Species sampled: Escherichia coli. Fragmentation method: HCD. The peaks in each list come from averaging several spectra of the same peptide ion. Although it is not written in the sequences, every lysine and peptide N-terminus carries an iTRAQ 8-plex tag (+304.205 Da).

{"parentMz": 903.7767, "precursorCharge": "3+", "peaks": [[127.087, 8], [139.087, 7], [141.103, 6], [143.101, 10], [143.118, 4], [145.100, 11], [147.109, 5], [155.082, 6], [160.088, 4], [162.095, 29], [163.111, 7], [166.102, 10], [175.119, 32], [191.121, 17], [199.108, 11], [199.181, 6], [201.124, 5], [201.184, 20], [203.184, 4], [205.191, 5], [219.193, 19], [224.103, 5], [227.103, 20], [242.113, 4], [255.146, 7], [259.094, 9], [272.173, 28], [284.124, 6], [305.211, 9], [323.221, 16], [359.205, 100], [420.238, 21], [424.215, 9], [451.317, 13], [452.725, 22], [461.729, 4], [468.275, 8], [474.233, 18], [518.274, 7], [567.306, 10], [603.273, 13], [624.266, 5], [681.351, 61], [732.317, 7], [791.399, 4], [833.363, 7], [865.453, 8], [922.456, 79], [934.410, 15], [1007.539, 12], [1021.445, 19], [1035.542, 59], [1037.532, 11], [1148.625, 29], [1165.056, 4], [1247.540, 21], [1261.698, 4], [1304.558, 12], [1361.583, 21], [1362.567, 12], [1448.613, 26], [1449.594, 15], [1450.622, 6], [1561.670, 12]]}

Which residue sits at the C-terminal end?
Arginine [R].

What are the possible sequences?
DFNPSGIILSGGPESTTEEN(+0.98)SPR - 99%

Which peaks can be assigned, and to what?
175.119 -> y1; 272.173 -> y2; 359.205 -> y3; 474.233 -> y4; 603.273 -> y5; 732.317 -> y6; 833.363 -> y7; 934.410 -> y8; 1021.445 -> y9; 1247.540 -> y11; 624.266 -> y11(2+); 1304.558 -> y12; 1361.583 -> y13; 1448.613 -> y14; 420.238 -> b1; 567.306 -> b2; 681.351 -> b3; 922.456 -> b6; 1035.542 -> b7; 1148.625 -> b8; 1261.698 -> b9; 255.146 -> y2-NH3; 1007.539 -> a7; 127.087 -> int GP-CO; 155.082 -> int GP; 199.108 -> int PE-CO; 201.124 -> int LS; 224.103 -> int PSG-H2O; 227.103 -> int PE; 242.113 -> int PSG; 259.094 -> int EE; 284.124 -> int GPE; 468.275 -> int PSGII; 305.211 -> intact tag; 1362.567 -> y13 M+1; 1449.594 -> y14 M+1